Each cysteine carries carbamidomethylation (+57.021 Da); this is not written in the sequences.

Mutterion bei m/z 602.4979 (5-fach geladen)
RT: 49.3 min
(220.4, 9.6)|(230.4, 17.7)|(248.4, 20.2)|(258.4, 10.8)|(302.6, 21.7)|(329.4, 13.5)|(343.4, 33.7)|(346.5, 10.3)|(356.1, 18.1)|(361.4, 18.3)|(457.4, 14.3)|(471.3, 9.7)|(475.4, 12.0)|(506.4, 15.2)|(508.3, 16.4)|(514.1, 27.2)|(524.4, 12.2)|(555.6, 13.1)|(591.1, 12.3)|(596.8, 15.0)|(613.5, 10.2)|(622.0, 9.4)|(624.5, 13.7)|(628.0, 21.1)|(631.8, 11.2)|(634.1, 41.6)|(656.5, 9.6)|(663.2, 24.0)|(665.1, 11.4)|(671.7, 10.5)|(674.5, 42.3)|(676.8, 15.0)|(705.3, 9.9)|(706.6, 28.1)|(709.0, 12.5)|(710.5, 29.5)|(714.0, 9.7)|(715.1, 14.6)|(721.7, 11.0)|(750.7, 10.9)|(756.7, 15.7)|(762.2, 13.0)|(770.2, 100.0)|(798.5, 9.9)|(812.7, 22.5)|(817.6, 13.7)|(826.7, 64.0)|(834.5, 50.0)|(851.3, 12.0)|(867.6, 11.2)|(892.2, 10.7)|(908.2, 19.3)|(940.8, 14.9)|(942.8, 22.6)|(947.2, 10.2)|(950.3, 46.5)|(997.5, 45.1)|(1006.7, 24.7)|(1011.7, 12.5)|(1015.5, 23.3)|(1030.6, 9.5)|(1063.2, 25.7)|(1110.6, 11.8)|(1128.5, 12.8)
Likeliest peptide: CSIPLANKPFVYHNEQIYCAPCAKK, probability 99%
Modifications: only the fixed ones
Formula: C134H206N36O37S3
Theoretical neutral mass: 3007.4507 Da
Backbone bonds with an ion: 10 of 24
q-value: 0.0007
Protein: Four and a half LIM domains protein 1 (FHL1, A0A6J0V5X6)
Residues: 272-296
Stretches of unproven order: C1-S2, P4-K8, P9-F10, V11-Q16, A20-P21, A23-K25
Ion assignments: {"248.4": "b_2", "346.5": "y_3", "361.4": "b_3", "506.4": "y_4", "624.5": "b_6-18", "656.5": "y_6-18", "674.5": "y_6", "834.5": "y_7", "867.6": "b_8-17", "950.3": "b_16^2", "997.5": "y_8", "1006.7": "b_17^2", "1063.2": "y_17^2", "1110.6": "y_9", "1128.5": "b_10"}

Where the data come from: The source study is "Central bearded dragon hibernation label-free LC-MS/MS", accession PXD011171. Sample origin: Pogona vitticeps. Enzymatic digestion was performed using trypsin. Instrument of acquisition: Orbitrap Fusion Lumos. Fragment tolerance: 0.5 m/z.